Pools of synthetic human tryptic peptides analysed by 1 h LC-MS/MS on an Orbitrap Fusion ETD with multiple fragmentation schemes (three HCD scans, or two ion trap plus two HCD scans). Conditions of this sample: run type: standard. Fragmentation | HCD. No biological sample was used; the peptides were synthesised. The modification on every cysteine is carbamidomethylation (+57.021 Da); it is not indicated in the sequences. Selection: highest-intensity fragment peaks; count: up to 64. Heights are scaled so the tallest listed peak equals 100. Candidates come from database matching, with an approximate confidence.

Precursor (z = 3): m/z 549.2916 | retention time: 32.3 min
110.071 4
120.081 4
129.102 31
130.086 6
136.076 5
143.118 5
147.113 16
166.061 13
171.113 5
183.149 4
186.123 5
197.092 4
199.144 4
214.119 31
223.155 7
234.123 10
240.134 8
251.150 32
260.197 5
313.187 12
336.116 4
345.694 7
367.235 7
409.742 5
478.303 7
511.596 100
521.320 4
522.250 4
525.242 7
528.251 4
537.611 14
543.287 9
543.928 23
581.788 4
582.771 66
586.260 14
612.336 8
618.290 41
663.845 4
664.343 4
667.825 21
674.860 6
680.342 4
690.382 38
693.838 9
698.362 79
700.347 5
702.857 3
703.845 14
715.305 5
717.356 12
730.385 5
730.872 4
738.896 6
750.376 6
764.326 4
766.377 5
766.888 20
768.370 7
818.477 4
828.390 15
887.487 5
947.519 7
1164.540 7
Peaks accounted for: 110.071: immonium H | 120.081: immonium F | 129.102: y1-H2O | 130.086: y1-NH3 | 136.076: immonium Y | 147.113: y1 | 223.155: a2 | 251.150: b2 | 260.197: y2 | 336.116: internal-GDY | 345.694: y6++ | 409.742: y7++ | 478.303: y4 | 511.596: y13+++ | 543.287: parent-H2O+++ | 586.260: b5 | 612.336: y10++ | 690.382: y6 | 693.838: b12++ | 698.362: y12++ | 750.376: b13++ | 766.888: y13++ | 818.477: y7 | 828.390: b7 | 947.519: y8
Best candidate: IHGDYIEKPDFALK - 0.99
Formula: C77H116N18O22
Calculated mass: 1644.8512 Da
Bond coverage: 10 of 13
Observed mass: 1644.853 Da
Order not fixed by the main ion series: G3-D4, P9-D10, F11-A12